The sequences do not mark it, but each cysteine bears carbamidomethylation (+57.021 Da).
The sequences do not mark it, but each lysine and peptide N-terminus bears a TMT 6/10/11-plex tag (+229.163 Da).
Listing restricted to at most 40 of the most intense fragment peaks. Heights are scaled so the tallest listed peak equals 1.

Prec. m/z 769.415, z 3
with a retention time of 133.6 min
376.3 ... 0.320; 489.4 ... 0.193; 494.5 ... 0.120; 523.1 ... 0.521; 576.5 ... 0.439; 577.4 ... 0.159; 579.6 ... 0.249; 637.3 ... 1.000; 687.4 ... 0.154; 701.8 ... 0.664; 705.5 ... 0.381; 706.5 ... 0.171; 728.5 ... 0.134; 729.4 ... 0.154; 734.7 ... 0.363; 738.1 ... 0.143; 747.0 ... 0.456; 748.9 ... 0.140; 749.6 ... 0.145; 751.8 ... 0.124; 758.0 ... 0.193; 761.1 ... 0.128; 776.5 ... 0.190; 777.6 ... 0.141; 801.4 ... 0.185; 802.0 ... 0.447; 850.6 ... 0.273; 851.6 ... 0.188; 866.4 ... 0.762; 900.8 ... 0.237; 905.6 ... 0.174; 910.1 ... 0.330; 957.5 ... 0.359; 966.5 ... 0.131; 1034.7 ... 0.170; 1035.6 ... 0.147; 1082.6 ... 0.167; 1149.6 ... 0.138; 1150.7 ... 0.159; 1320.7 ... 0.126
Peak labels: 376.3 y1, 489.4 y2, 576.5 y3, 705.5 y4, 776.5 y5, 905.6 y6, 1034.7 y7, 1149.6 y8, 957.5 y16++, 749.6 b5, 850.6 b6, 494.5 b7++, 523.1 b8++, 579.6 b9++, 637.3 b10++, 701.8 b11++, 801.4 b13++, 866.4 b14++, 687.4 y4-H2O, 577.4 y3 isotope, 706.5 y4 isotope, 851.6 b6 isotope
Putative peptide: YLTAATHGLDEEAESLK
P(correct): 99%
Lower-ranked matches: none
Modified residues: only the fixed ones
Molecular formula: C96[13C]8H166N22[15N]2O34
Matched intensity: 65%
Bonds covered: 13 of 16
Protein match: Coatomer subunit alpha (COPA, P53621)
Residues: 759-775
Protein's organism: Homo sapiens
Measured neutral mass: 2305.223 Da
Termini: one end was not made by the enzyme

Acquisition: In terms of species, the sample is from Homo sapiens. Sample conditions: run type: fraction series; strain: Jurkat; material: cells; health: T-cell acute lymphoblastic leukemia cell line; time: 4 hours; tmt channels: vehicle (DMSO) x3, ALV1 1 µM, ALV2 1 µM; fraction: 21. The protease here was trypsin. Which instrument and fragmentation? Orbitrap Fusion Lumos and CID. Fragment masses are of low resolution, good to about 0.5 m/z.